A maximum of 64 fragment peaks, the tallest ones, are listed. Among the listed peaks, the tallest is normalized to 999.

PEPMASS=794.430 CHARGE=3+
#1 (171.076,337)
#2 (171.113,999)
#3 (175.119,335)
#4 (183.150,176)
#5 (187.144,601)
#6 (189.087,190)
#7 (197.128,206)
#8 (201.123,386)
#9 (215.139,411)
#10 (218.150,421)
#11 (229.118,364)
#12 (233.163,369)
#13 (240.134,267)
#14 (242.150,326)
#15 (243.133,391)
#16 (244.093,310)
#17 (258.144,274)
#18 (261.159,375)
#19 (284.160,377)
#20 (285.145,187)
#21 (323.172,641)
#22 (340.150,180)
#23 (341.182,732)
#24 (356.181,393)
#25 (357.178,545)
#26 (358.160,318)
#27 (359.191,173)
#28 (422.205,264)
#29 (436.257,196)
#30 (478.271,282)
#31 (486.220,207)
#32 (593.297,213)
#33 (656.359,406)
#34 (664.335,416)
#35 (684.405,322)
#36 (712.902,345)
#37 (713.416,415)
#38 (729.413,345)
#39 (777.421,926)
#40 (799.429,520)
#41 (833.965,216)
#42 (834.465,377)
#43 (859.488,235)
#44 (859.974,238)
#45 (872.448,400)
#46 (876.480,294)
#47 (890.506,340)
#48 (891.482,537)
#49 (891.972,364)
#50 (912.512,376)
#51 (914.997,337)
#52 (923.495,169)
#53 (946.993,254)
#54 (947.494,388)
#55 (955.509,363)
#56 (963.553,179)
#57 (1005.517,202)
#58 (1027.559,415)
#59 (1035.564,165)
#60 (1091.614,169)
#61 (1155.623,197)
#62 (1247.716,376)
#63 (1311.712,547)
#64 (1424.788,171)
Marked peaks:
171.076  internal ST-H2O
171.113  b2
187.144  internal TL-CO
189.087  internal ST
197.128  internal TL-H2O
201.123  y2-NH3
215.139  internal TL
218.150  y2
229.118  internal DI
240.134  b3-H2O
242.150  internal LQ
243.133  internal IE
244.093  internal QD
258.144  b3
340.150  internal DIE-H2O
341.182  b4-H2O
357.178  internal LQD
358.160  internal DIE
359.191  b4
478.271  y4
486.220  internal QDIE
593.297  y5
656.359  y12^2
664.335  y6
712.902  y13^2
713.416  y7-CH4SO
777.421  y7
833.965  y15^2
834.465  y15^2+i
859.488  b16^2
890.506  y8
891.482  y16^2
946.993  y17-NH3^2
947.494  y17-NH3^2+i
955.509  y17^2
1027.559  y9
1155.623  y10
1247.716  y12-CH4SO
1311.712  y12
1424.788  y13
Leading candidate: GLSTLQDIEIGVQHILADM(ox)IAK 99%
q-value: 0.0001 | Protein match: S1 RNA-binding domain-containing protein 1 (SRBD1, Q8N5C6) | Residues the ladder does not order: G1-L2, I8-E9, G11-V12, M19-I20, A21-K22

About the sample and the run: Sampled organism(s): Homo sapiens. Conditions of this sample: strain: 786-O; material: cell lysate immunoprecipitate; health: clear cell renal cell carcinoma; treatment: MG132; time: 6 h; extract: anti-WRNIP1 immunoprecipitation. Enzyme: trypsin. For these measurements the instrument was Q Exactive HF and fragmentation was done by HCD.